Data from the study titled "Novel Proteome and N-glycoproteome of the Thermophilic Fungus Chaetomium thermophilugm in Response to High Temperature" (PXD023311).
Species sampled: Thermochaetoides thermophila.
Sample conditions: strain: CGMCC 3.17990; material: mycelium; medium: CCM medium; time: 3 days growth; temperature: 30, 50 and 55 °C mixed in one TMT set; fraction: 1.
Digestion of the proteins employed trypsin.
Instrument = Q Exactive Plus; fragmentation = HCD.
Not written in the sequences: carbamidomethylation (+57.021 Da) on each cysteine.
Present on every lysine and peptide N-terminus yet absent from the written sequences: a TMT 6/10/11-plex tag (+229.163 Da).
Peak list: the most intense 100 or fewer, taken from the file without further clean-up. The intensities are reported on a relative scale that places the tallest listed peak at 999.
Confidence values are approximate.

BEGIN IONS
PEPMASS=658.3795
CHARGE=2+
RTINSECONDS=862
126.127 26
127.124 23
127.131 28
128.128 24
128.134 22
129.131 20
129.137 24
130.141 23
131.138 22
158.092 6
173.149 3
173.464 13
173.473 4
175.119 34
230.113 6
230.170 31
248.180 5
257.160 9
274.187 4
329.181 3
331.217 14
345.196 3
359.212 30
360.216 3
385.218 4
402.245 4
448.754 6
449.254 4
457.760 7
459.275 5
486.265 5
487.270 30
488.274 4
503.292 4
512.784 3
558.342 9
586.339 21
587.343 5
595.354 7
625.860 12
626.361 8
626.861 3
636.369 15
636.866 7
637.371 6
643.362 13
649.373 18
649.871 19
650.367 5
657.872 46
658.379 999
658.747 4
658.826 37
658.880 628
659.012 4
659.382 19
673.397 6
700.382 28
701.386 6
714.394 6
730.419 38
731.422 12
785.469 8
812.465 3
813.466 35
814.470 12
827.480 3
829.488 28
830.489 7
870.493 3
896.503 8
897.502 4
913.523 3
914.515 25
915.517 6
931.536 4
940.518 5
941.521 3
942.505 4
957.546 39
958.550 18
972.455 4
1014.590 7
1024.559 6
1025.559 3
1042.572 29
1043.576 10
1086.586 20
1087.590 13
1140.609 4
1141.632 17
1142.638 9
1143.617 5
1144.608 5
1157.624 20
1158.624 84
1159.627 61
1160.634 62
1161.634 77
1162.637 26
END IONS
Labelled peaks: y1 +R (175.12), y2 +V (274.19), y3 +Q (402.25), y4 +T (503.29), y6 +GL (673.40), y7 +G (730.42), y8 +V (829.49), y9 +Q (957.55), b1 +E (359.21), b2 +Q (487.27), b3 +V (586.34), b4 +G (643.36), b5 +G (700.38), b6 +L (813.47), b7 +T (914.52), b8 +Q (1042.57), b9 +V (1141.63), y1-NH3 (158.09), y2-NH3 (257.16), y3-NH3 (385.22), y4-NH3 (486.27), y8-NH3 (812.47), y9-NH3 (940.52), b7-H2O (896.50), b8-H2O (1024.56), a1 (331.22), a2 (459.28), a3 (558.34), a6 (785.47), precursor-H2O(2+) (649.37), precursor-NH3(2+) (649.87), precursor(2+) (658.38), internal TQ (230.11), internal TQV (329.18), tag ion (230.17), reporter ion (126.13), reporter ion (127.12), reporter ion (127.13), reporter ion (128.13), reporter ion (128.13), reporter ion (129.13), reporter ion (129.14), reporter ion (130.14), reporter ion (131.14), b1 M+1 (360.22), b2 M+1 (488.27), b3 M+1 (587.34), precursor-NH3(2+) M+1 (650.37), precursor(2+) M+1 (658.88), precursor(2+) M+2 (659.38), b5 M+1 (701.39), y7 M+1 (731.42), b6 M+1 (814.47), y8 M+1 (830.49), b7-H2O M+1 (897.50), b7 M+1 (915.52), y9-NH3 M+1 (941.52), y9 M+1 (958.55), b8-H2O M+1 (1025.56), b8 M+1 (1043.58), b9 M+1 (1142.64)
Interpretation: EQVGGLTQVR
Probability correct: 99%
Runners-up: none found
Mods: only the fixed ones
Elemental formula: C53[13C]4H99N16[15N]O18
Calculated mass: 1314.7459 Da
Precursor mass error: -1.1 ppm
Share of listed intensity explained: 81%
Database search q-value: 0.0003
Taxon: Chaetomium thermophilum